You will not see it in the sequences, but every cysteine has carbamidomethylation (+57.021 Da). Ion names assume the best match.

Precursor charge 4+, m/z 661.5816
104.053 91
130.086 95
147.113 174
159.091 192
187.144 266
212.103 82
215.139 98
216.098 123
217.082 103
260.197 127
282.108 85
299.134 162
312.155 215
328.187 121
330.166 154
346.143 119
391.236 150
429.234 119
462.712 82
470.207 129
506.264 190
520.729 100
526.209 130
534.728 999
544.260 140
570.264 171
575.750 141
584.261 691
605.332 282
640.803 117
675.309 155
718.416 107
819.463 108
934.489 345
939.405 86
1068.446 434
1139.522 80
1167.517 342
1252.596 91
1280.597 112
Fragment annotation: 147.113 is y1; 260.197 is y2; 391.236 is y3; 506.264 is y4; 605.332 is y5; 718.416 is y6; 819.463 is y7; 934.489 is y8; 939.405 is b8; 470.207 is b8^2; 1068.446 is b9; 534.728 is b9^2; 1167.517 is b10; 584.261 is b10^2; 1280.597 is b11; 640.803 is b11^2; 130.086 is y1-17; 526.209 is b9-17^2; 575.750 is b10-17^2; 675.309 is b12-18^2; 1139.522 is a10; 187.144 is internal TI-28; 215.139 is internal TI; 216.098 is internal SQ; 217.082 is internal DT; 312.155 is internal TID-18; 328.187 is internal IVD; 330.166 is internal TID; 346.143 is internal VDM; 429.234 is internal EVIS; 104.053 is imm M; 159.091 is imm W
ID: WGHSRDAEEVISQTIDTIVDMIK (prob. 0.99)
Molecular formula: C114H183N31O39S
Matched intensity: 88%
Bonds covered: 12 of 22
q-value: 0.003
From protein: Collagen alpha-1(VI) chain (Col6a1, Q04857)
Residues: 217-239
Taxon: Mus musculus

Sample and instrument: The origin of the sample is Mus musculus. Recorded for this sample: material: stomach. The proteins had been digested by trypsin. For these measurements the instrument was LTQ Orbitrap Velos.